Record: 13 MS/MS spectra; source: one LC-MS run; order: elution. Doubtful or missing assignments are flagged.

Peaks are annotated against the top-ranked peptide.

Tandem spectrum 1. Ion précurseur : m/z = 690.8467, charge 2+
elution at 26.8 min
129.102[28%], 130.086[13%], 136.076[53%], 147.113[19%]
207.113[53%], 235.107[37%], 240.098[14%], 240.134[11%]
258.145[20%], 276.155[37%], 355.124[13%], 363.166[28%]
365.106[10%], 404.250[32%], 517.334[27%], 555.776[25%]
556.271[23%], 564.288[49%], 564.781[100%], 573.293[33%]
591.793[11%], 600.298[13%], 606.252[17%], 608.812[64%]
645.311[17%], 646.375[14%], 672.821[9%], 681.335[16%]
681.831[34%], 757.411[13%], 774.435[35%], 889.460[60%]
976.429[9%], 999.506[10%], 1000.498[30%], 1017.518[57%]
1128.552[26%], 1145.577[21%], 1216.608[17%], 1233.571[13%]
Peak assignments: 564.78 -> y9-NH3++; 608.81 -> y10++; 889.46 -> y7; 1017.52 -> y8; 207.11 -> a2; 136.08 -> Imm-Y; 564.29 -> y9-H2O++; 235.11 -> b2; 276.16 -> y2; 774.44 -> y6; 681.83 -> precursor-NH3++; 573.29 -> y9++; 404.25 -> y3; 1000.50 -> y8-NH3; 129.10 -> y1-H2O; 363.17 -> b3; 517.33 -> y4; 1128.55 -> y9-NH3; 1145.58 -> y9; 258.15 -> y2-H2O; 147.11 -> y1; 1216.61 -> y10; 606.25 -> b5; 681.34 -> precursor-H2O++; 646.38 -> y5; 757.41 -> y6-NH3; 600.30 -> y10-NH3++; 130.09 -> y1-NH3; 1233.57 -> b10; 999.51 -> y8-H2O; 976.43 -> b8
Suggested sequence: YAQQDQELKEK with an M+1 precursor [99%]
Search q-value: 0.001 | Protein: Endoplasmic reticulum chaperone BIP (KAR2, A0A1D8PG96) | Measured neutral mass: 1379.679 Da (M+1 peak)

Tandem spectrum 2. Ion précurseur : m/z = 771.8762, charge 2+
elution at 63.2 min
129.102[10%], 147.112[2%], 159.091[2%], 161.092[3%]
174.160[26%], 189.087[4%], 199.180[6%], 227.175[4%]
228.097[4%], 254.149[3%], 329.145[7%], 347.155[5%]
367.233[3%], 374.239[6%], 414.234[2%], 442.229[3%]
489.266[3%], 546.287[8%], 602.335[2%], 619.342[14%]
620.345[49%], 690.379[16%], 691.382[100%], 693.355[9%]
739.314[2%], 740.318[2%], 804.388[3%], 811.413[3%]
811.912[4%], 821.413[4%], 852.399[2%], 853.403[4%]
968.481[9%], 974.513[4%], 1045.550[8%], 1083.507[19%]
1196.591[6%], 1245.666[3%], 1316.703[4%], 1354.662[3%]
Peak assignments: 1083.51 -> y9; 129.10 -> y1-H2O; 968.48 -> y8; 693.36 -> y6; 546.29 -> y5; 329.15 -> b4-H2O; 1196.59 -> y10; 374.24 -> y3; 347.16 -> b4; 189.09 -> b2; 821.41 -> y7; 228.10 -> b3-H2O; 489.27 -> y4; 1354.66 -> y12; 804.39 -> y7-NH3; 161.09 -> a2; 442.23 -> b5-H2O; 147.11 -> y1
Suggested sequence: TSGTIDFQFGN(+0.98)NLK [98%]
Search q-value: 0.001 | Protein: Secreted aspartic protease 5 (SAP5, P43094) | Measured neutral mass: 1541.738 Da

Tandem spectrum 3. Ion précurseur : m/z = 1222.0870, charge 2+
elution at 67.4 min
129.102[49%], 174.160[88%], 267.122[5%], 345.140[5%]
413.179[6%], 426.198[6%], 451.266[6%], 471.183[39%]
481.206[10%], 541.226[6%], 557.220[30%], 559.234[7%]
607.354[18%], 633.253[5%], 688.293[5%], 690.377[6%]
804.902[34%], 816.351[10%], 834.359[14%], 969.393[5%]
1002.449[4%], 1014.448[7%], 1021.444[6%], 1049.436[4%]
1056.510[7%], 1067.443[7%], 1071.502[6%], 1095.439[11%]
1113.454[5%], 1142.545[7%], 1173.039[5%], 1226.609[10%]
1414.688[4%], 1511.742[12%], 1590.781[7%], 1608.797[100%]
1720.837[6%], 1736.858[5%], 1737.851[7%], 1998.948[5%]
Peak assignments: 1608.80 -> y15; 804.90 -> y15++; 607.35 -> y5; 834.36 -> b8; 1511.74 -> y14; 816.35 -> b8-H2O; 1226.61 -> y11; 1590.78 -> y15-H2O; 1056.51 -> y9; 1737.85 -> y16 iso1; 559.23 -> b6; 451.27 -> y3; 541.23 -> b6-H2O; 426.20 -> b5-H2O; 1736.86 -> y16; 688.29 -> b7-H2O; 345.14 -> b4; 1998.95 -> y18; 1414.69 -> y13
Suggested sequence: AEGSVDFQPPSTGLGNYDGVYIR with an M+1 precursor [99%]
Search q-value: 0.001 | Measured neutral mass: 2442.159 Da (M+1 peak)

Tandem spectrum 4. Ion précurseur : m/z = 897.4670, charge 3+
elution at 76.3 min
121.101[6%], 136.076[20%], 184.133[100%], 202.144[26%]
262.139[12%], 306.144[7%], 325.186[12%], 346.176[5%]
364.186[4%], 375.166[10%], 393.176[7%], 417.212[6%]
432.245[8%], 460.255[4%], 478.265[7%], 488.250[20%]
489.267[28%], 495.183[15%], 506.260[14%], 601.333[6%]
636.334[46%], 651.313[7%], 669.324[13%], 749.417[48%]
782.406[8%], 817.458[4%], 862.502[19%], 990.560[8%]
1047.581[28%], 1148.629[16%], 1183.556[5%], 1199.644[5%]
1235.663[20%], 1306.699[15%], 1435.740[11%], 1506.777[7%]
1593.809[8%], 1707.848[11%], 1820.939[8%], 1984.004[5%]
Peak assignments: 488.25 -> b5-H2O; 136.08 -> Imm-Y; 506.26 -> b5; 669.32 -> b6; 375.17 -> b4-H2O; 782.41 -> b7; 393.18 -> b4; 651.31 -> b6-H2O; 478.27 -> a5; 306.14 -> b3; 1183.56 -> b11; 346.18 -> internal YSL-H2O; 817.46 -> y8-H2O; 364.19 -> internal YSL
Suggested sequence: AAYSLYLNSAEASTGQIIFGGIDKAK with an M+2 precursor [60%]
Measured neutral mass: 2689.379 Da (M+2 peak)

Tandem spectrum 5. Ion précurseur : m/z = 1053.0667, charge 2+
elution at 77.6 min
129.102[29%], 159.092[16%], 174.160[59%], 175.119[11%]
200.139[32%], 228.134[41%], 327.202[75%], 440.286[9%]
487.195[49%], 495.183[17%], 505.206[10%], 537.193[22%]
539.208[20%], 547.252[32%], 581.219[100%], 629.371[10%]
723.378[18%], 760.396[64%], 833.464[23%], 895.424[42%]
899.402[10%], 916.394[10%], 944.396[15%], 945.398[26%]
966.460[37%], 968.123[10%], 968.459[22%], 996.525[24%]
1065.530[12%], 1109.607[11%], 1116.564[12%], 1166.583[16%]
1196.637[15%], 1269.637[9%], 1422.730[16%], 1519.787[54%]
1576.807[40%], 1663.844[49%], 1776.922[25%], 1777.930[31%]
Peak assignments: 327.20 -> b3; 760.40 -> y13++; 1519.79 -> y13; 1663.84 -> y15; 228.13 -> b2; 1576.81 -> y14; 200.14 -> a2; 1777.93 -> y16 iso1; 1776.92 -> y16; 996.53 -> y8; 833.46 -> y7; 1422.73 -> y12; 1196.64 -> y10; 175.12 -> y1; 1109.61 -> y9; 629.37 -> y5; 440.29 -> b4
Suggested sequence: NLVLSGPPESLYGFNLNLR with an M+2 precursor [99%]
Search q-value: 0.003 | Measured neutral mass: 2104.119 Da (M+2 peak)

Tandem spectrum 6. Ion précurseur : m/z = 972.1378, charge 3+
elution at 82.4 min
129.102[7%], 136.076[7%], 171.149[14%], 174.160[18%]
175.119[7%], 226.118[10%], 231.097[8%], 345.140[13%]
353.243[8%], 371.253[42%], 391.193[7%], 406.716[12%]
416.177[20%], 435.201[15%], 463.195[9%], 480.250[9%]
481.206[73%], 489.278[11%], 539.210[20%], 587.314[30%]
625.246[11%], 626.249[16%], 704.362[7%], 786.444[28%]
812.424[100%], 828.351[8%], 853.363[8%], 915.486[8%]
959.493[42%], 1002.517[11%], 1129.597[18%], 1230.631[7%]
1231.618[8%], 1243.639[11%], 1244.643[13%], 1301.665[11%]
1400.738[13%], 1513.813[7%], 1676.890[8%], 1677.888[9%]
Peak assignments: 812.42 -> y7; 959.49 -> y8; 587.31 -> y5; 416.18 -> b4; 1129.60 -> y10; 626.25 -> b6-NH3 iso1; 1244.64 -> y11 iso1; 345.14 -> b3; 406.72 -> y7++; 1243.64 -> y11; 625.25 -> b6-NH3; 226.12 -> internal PQ; 480.25 -> y8++; 231.10 -> b2; 828.35 -> b7; 136.08 -> Imm-Y; 391.19 -> y3; 175.12 -> y1
Suggested sequence: TENAPEWSFQTLTYNGLFPQPVTDR with an M+3 precursor [85%]
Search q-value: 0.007 | Protein: Glucan 1,3-beta-glucosidase (XOG1, P29717) | Measured neutral mass: 2913.392 Da (M+3 peak)

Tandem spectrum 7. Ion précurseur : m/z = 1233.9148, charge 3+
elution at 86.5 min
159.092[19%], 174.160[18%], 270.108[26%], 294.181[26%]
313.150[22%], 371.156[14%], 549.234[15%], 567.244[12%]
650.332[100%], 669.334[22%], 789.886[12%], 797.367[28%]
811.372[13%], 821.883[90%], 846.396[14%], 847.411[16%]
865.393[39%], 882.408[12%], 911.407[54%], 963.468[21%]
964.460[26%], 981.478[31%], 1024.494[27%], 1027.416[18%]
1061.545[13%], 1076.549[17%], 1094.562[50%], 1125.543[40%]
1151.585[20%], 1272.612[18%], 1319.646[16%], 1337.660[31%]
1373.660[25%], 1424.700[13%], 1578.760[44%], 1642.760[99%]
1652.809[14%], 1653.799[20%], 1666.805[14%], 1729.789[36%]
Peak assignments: 650.33 -> y5; 1642.76 -> y14; 821.88 -> y14++; 911.41 -> y7; 1094.56 -> b11; 1578.76 -> y14-CH4SO; 1125.54 -> y9; 865.39 -> y15++; 1729.79 -> y15; 1337.66 -> b13; 981.48 -> b10; 797.37 -> y6; 1024.49 -> y8; 294.18 -> y2; 270.11 -> internal PGD; 964.46 -> b10-NH3; 1373.66 -> y11; 669.33 -> internal PTWNAV; 313.15 -> b4; 963.47 -> b10-H2O; 1653.80 -> b16 iso1; 1151.59 -> b12; 159.09 -> Imm-W; 1272.61 -> y10; 1076.55 -> b11-H2O; 1319.65 -> b13-H2O; 847.41 -> y7-CH4SO; 1652.81 -> b16; 371.16 -> internal PGDT; 1424.70 -> b14; 1061.55 -> y9-CH4SO; 811.37 -> b8; 789.89 -> y14-CH4SO++; 882.41 -> b9
Suggested sequence: GPGTPTWNAVLGWSLDGTSASPGDTFTLNM(+15.99)PC(+57.02)VFK with an M+2 precursor [99%]
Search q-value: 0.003 | Protein: Agglutinin-like protein 3 (ALS3, Q59L12) | Measured neutral mass: 3698.723 Da (M+2 peak)

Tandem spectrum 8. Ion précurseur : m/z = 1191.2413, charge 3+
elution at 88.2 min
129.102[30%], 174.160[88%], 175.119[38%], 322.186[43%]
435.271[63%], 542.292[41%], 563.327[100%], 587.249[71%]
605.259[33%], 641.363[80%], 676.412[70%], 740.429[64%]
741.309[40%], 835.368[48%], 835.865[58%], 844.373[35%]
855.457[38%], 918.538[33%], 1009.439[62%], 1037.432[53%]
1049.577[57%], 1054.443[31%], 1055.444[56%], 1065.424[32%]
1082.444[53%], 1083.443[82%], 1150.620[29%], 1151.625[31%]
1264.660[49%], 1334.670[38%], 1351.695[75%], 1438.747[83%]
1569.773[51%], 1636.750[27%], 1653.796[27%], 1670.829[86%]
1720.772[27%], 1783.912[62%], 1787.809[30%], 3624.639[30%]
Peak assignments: 563.33 -> y4; 1670.83 -> y14; 1438.75 -> y12; 641.36 -> b6; 1351.70 -> y11; 676.41 -> y5; 740.43 -> b7; 435.27 -> y3; 1783.91 -> y15; 835.87 -> b16-NH3++; 1049.58 -> y8; 1569.77 -> y13; 1264.66 -> y10; 835.37 -> b16-H2O++; 322.19 -> y2; 542.29 -> b5; 1334.67 -> y11-NH3; 855.46 -> b8; 175.12 -> y1; 844.37 -> b16++; 918.54 -> y7; 1151.63 -> y9 iso1; 1150.62 -> y9; 1653.80 -> y14-NH3
Suggested sequence: KDNALVVDDATNDDNSVITMSSNTMELLQLFR with an M+2 precursor [90%] or KDNALVVDDATNDDN(+0.98)SVITMSSNTMELLQLFR with an M+1 precursor [5%]
The extra dalton could be deamidation or an isotope peak.
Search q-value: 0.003 | Protein: AAA family ATPase (CDC48, Q59WG3) | Measured neutral mass: 3570.702 Da (M+2 peak)

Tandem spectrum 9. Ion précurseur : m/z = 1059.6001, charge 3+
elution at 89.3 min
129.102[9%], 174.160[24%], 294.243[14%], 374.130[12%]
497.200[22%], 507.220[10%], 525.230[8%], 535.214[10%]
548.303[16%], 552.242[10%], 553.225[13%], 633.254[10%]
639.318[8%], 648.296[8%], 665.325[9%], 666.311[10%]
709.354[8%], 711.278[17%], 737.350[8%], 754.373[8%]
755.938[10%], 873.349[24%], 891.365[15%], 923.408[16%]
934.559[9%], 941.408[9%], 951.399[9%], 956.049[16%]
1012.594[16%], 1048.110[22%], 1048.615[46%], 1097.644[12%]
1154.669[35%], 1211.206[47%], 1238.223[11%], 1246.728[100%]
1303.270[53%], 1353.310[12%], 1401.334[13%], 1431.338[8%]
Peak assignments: 1246.73 -> y24++; 1303.27 -> y25++; 1211.21 -> y23++; 1048.62 -> y20++ iso1; 1154.67 -> y22++; 1048.11 -> y20++; 1012.59 -> y19++; 548.30 -> y5; 956.05 -> y18++; 553.23 -> b6-NH3; 1401.33 -> y27++; 1097.64 -> y21++; 374.13 -> b4; 1238.22 -> y24-NH3++; 666.31 -> b7-NH3; 552.24 -> b6-H2O; 755.94 -> y14++; 129.10 -> y1-H2O; 665.33 -> b7-H2O; 737.35 -> b8-NH3; 754.37 -> b8
Suggested sequence: SDNGPVLALNVALSTLVRPVINNGVISLNSK with an M+2 precursor [90%]
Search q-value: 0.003 | Protein: Hyphally regulated cell wall protein 1 (HYR1, Q5AL03) | Measured neutral mass: 3175.778 Da (M+2 peak)

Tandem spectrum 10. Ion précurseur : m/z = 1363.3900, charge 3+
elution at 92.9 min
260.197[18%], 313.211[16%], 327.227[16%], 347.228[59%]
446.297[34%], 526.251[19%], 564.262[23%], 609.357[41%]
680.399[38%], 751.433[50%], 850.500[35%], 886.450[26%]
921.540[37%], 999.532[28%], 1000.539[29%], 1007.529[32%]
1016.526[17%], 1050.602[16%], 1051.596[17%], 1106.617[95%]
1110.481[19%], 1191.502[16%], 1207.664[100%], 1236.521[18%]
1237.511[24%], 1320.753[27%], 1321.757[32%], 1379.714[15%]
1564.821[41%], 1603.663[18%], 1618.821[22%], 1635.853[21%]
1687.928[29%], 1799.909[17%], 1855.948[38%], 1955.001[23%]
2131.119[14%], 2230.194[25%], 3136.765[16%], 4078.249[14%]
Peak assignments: 1207.66 -> y12; 1106.62 -> y11; 347.23 -> y3; 751.43 -> y7; 1564.82 -> y15; 609.36 -> y5; 1855.95 -> y18; 680.40 -> y6; 921.54 -> y9; 850.50 -> y8; 446.30 -> y4; 1007.53 -> b20-H2O++; 1321.76 -> y13 iso1; 1687.93 -> b16; 1000.54 -> b10 iso1; 999.53 -> b10; 1320.75 -> y13; 886.45 -> b9; 2230.19 -> b22; 1955.00 -> y19; 1618.82 -> y16-NH3; 1635.85 -> y16; 260.20 -> y2; 1016.53 -> b20++; 2131.12 -> b21
Suggested sequence: LSTAEIEAALIEHPIVGESAVVGYADELTGQAVAAYVSLK with an M+3 precursor [90%]
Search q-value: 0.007 | Measured neutral mass: 4087.148 Da (M+3 peak)

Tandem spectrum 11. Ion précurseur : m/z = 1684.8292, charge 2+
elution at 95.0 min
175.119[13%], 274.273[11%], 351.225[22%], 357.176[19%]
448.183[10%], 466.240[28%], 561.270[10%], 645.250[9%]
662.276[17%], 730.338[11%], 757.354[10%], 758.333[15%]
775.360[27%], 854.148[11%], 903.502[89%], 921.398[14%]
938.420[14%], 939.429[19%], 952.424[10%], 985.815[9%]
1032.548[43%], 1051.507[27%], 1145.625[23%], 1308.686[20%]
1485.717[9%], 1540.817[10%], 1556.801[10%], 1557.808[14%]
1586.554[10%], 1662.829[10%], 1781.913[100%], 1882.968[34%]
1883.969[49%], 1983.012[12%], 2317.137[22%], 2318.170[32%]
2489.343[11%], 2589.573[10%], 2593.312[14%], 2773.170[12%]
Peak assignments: 1781.91 -> y15; 903.50 -> y7; 1883.97 -> y16 iso1; 1032.55 -> y8; 1882.97 -> y16; 466.24 -> y3; 775.36 -> b7; 1051.51 -> b9; 1145.63 -> y9; 2317.14 -> y20; 1308.69 -> y10; 357.18 -> internal NEI; 939.43 -> b8 iso1; 662.28 -> b6; 758.33 -> b7-NH3; 938.42 -> b8; 1557.81 -> y12 iso1; 921.40 -> b8-NH3; 2593.31 -> y22; 175.12 -> y1; 1556.80 -> y12; 757.35 -> b7-H2O; 448.18 -> internal GFNE; 645.25 -> b6-NH3
Suggested sequence: DVGFNEIYIGDYVTPGATFYIEPNLIYQR with an M+1 precursor [90%]
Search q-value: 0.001 | Protein: Pbr1p (PBR1, Q5AAN7) | Measured neutral mass: 3367.644 Da (M+1 peak)

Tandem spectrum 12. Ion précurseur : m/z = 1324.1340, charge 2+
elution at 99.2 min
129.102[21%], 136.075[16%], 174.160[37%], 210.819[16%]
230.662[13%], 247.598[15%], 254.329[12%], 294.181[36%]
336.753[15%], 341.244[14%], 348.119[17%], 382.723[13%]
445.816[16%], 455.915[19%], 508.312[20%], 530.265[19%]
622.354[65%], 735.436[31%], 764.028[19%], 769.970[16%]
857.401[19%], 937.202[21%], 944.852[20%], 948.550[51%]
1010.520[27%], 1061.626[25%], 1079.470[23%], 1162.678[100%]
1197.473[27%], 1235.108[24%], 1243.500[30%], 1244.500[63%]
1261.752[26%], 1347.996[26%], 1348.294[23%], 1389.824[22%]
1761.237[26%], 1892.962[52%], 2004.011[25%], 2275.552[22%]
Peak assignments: 1162.68 -> y10; 622.35 -> y5; 948.55 -> y8; 294.18 -> y2; 735.44 -> y6; 1010.52 -> y18++; 1261.75 -> y11; 1061.63 -> y9; 129.10 -> y1-H2O; 508.31 -> y4; 348.12 -> b3-H2O; 136.08 -> Imm-Y
Suggested sequence: DSYNFQN(+0.98)GDNTQVTLNVLNTIFK with an M+1 precursor [70%] or DSYNFQNGDN(+0.98)TQVTLNVLNTIFK with an M+1 precursor [10%] or DSYN(+0.98)FQNGDNTQVTLNVLNTIFK with an M+1 precursor [5%]
Protein: Glucan 1,3-beta-glucosidase (XOG1, P29717) | Measured neutral mass: 2646.253 Da (M+1 peak)

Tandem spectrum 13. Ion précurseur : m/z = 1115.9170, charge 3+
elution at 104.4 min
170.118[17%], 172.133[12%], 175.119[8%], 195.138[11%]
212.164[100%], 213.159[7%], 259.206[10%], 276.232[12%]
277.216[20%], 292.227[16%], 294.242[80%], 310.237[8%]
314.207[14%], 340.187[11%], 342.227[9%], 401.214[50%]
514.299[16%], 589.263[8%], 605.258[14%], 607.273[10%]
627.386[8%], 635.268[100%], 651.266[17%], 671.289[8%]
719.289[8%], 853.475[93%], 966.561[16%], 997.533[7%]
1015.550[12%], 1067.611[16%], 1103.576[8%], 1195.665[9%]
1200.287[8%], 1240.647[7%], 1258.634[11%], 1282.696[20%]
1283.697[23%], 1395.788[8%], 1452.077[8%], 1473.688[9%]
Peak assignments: 853.48 -> y7; 401.21 -> y3; 1283.70 -> y11 iso1; 1282.70 -> y11; 514.30 -> y4; 1067.61 -> y9; 966.56 -> y8; 314.21 -> b3; 1015.55 -> b10; 340.19 -> internal LPE; 1258.63 -> b12; 1195.67 -> y10; 175.12 -> y1; 1395.79 -> y12; 627.39 -> y5; 589.26 -> internal PGGETF; 213.16 -> b2; 997.53 -> b10-H2O
Suggested sequence: LVTPGGETFIDQLDALDYLSQTLPELLPER with an M+2 precursor [90%]
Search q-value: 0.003 | Protein: glutamate--tRNA ligase (GUS1, A0A1D8PQL8) | Measured neutral mass: 3344.729 Da (M+2 peak)

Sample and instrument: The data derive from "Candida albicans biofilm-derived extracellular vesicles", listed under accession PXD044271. Sample from Candida albicans. Proteomic identification of proteins carried by extracellular vesicles isolated from 48-h biofilms of Candida albicans, used to study the vesicles' roles in caspofungin tolerance, biofilm detachment and proteolytic activity. The deposited run covers vesicles from strain SC5314. The sample: strain: SC5314; material: biofilm-derived extracellular vesicles; medium: RPMI 1640 with HEPES; time: 48 h biofilm growth. The digest was prepared with trypsin. Instrument used: Q Exactive HF.